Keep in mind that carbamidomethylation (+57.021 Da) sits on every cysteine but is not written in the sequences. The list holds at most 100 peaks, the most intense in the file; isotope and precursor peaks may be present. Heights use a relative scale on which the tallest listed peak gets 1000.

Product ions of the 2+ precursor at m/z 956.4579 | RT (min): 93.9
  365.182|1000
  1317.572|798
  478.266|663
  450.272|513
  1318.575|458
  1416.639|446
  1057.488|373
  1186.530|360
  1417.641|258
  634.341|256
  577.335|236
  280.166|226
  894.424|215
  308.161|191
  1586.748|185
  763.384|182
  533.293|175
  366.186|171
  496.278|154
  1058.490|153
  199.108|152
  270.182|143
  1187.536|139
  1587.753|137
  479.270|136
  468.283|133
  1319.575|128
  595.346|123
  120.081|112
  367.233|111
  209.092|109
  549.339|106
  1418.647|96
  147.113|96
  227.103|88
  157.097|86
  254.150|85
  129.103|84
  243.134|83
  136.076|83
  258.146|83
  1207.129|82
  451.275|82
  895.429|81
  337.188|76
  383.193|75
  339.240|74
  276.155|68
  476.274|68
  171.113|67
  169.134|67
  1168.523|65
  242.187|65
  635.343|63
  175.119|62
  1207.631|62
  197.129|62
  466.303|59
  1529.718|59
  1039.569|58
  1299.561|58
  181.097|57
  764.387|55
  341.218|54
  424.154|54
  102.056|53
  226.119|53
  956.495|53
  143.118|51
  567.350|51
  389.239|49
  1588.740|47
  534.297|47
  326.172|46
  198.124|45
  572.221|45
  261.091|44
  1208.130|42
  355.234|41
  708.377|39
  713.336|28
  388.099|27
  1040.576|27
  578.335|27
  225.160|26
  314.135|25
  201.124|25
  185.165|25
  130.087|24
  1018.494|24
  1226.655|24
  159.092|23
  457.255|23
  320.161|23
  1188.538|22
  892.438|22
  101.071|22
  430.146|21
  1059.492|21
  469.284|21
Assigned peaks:
m/z 147.113: y1 +K
m/z 276.155: y2 +E
m/z 389.239: y3 +L
m/z 476.274: y4 +S
m/z 533.293: y5 +G
m/z 634.341: y6 +T
m/z 763.384: y7 +E
m/z 894.424: y8 +M
m/z 1057.488: y9 +Y
m/z 1186.530: y10 +E
m/z 1317.572: y11 +M
m/z 1416.639: y12 +V
m/z 1529.718: y13 +L
m/z 1586.748: y14 +G
m/z 227.103: b2 +EP
m/z 326.172: b3 +V
m/z 383.193: b4 +G
m/z 496.278: b5 +L
m/z 595.346: b6 +V
m/z 1018.494: b9 +MEY
m/z 129.103: y1-H2O
m/z 130.087: y1-NH3
m/z 258.146: y2-H2O
m/z 1168.523: y10-H2O
m/z 1299.561: y11-H2O
m/z 209.092: b2-H2O
m/z 308.161: b3-H2O
m/z 365.182: b4-H2O
m/z 478.266: b5-H2O
m/z 577.335: b6-H2O
m/z 708.377: b7-H2O
m/z 102.056: a1
m/z 199.108: a2
m/z 468.283: a5
m/z 567.350: a6
m/z 143.118: int GL-CO
m/z 157.097: int VG
m/z 169.134: int PV-CO
m/z 171.113: int GL
m/z 197.129: int PV
m/z 201.124: int SL
m/z 243.134: int LE
m/z 254.150: int PVG
m/z 261.091: int ME
m/z 270.182: int VGL
m/z 367.233: int PVGL
m/z 424.154: int MEY
m/z 466.303: int PVGLV
m/z 136.076: imm Y
m/z 366.186: b4-H2O isotope
m/z 469.284: a5 isotope
m/z 479.270: b5-H2O isotope
m/z 534.297: y5 isotope
m/z 578.335: b6-H2O isotope
m/z 635.343: y6 isotope
m/z 764.387: y7 isotope
m/z 895.429: y8 isotope
m/z 1058.490: y9 isotope
m/z 1059.492: y9 2nd isotope
m/z 1187.536: y10 isotope
m/z 1188.538: y10 2nd isotope
m/z 1318.575: y11 isotope
m/z 1319.575: y11 2nd isotope
m/z 1417.641: y12 isotope
m/z 1418.647: y12 2nd isotope
m/z 1587.753: y14 isotope
Potential peptides:
1. EPVGLVMEYMETGSLEK [high, 99%]
Chemical formula: C83H134N18O29S2
Calculated monoisotopic mass: 1910.9006 Da
Intensity explained: 81%
Protein match: Receptor-interacting serine/threonine-protein kinase 4 (RIPK4, P57078)
Species: Homo sapiens
Neutral mass: 1910.901 Da
Residues the ladder does not order: E1-P2

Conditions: The origin of the sample is Homo sapiens. Sample details: material: kidney tissue; method: LC-MS/MS, Q Exactive HF. Protein cleavage by trypsin. Method used for fragmentation: HCD.